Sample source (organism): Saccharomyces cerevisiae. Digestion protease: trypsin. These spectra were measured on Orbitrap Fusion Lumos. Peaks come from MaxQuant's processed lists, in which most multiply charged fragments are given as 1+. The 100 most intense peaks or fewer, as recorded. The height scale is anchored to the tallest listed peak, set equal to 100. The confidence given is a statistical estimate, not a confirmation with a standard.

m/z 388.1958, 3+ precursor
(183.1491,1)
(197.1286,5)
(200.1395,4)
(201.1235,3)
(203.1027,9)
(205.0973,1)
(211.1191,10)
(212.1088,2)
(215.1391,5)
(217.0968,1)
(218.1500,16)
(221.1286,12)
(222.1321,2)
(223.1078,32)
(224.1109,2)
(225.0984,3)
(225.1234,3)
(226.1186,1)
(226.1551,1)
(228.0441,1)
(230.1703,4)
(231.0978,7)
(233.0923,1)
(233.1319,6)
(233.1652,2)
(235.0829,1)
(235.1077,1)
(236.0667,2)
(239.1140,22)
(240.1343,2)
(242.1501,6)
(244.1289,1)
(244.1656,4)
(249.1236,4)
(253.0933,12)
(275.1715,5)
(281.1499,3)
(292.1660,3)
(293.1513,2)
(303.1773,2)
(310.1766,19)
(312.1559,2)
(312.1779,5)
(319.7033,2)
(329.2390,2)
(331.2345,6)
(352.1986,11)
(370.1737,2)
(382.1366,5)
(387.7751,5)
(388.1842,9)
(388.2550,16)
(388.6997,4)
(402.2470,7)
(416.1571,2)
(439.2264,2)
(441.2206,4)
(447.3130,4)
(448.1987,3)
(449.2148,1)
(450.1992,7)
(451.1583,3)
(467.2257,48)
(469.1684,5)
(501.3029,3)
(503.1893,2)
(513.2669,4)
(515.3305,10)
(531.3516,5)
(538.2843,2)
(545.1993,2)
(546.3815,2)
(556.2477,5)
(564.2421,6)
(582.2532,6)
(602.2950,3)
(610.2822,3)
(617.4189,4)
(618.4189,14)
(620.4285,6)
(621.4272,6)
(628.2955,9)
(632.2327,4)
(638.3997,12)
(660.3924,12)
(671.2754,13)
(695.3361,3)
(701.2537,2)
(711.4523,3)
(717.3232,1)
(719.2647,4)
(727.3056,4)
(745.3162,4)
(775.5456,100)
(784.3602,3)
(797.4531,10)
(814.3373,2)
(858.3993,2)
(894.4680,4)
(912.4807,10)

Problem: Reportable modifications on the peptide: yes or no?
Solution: No reportable modification.

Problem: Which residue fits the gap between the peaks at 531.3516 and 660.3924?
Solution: The separation is 129.0408, consistent with glutamate (E) at residue mass 129.0426.

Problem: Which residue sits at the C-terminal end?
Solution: Lysine, i.e. K.

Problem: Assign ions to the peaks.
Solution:
mz,ion
200.14,y2-H2O
201.12,y2-NH3
218.15,y2
223.11,a2
224.11,a2 13C
233.09,b2-H2O
331.23,y3
503.19,b4
531.35,y5
632.23,b5
660.39,y6
701.25,b6-H2O
719.26,b6
797.45,y7
814.34,b7-H2O
894.47,y8-H2O
912.48,y8

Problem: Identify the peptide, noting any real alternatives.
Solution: SYDHESLLAK
Est. probability: 0.99

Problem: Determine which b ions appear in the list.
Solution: b4, b5 and b6.

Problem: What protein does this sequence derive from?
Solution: E3 ubiquitin-protein ligase BRE1 (BRE1, Q07457), residues 314 to 323.

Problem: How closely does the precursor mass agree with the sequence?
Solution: Error in ppm: -0.9 (calculated m/z 388.1961).

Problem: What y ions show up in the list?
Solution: y2, y3, y5, y6, y7 and y8.